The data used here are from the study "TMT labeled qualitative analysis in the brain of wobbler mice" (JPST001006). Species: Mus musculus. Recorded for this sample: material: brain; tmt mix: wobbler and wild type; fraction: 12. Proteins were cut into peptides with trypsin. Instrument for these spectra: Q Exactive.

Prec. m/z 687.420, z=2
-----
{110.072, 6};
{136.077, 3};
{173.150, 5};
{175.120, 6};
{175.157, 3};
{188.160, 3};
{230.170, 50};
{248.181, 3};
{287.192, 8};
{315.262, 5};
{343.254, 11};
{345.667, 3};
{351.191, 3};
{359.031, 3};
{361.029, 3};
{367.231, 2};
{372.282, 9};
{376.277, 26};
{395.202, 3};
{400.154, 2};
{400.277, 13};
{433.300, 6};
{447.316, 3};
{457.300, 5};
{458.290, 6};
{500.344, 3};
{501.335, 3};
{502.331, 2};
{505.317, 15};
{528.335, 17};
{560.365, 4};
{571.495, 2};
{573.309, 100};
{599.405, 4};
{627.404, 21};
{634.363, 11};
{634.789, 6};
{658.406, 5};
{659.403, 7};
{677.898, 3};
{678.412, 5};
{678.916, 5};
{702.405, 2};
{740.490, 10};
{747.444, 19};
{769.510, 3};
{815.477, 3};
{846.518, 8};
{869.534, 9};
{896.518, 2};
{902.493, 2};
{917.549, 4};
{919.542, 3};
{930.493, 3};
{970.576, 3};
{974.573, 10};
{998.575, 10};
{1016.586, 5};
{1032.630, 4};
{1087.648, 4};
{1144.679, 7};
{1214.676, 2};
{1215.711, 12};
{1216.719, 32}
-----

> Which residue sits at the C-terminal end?
Lysine, symbol K.

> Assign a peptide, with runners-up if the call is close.
(tmt)-GLGAVLEEK(tmt)
Certainty: 99%

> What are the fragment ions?
  376.277 y(1)
  505.317 y(2)
  634.363 y(3)
  747.444 y(4)
  846.518 y(5)
  917.549 y(6)
  974.573 y(7)
  1087.648 y(8)
  287.192 b(1)
  400.277 b(2)
  457.300 b(3)
  528.335 b(4)
  627.404 b(5)
  740.490 b(6)
  869.534 b(7)
  998.575 b(8)
  372.282 a(2)
  500.344 a(4)
  599.405 a(5)
  970.576 a(8)
  678.916 parent-NH3++
  230.170 tag ion

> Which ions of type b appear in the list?
b1, b2, b3, b4, b5, b6, b7 and b8.

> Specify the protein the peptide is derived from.
Tripartite motif-containing protein 46 (Trim46, Q7TNM2), residues 319 to 327.

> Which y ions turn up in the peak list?
y1, y2, y3, y4, y5, y6, y7 and y8.

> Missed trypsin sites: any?
Zero.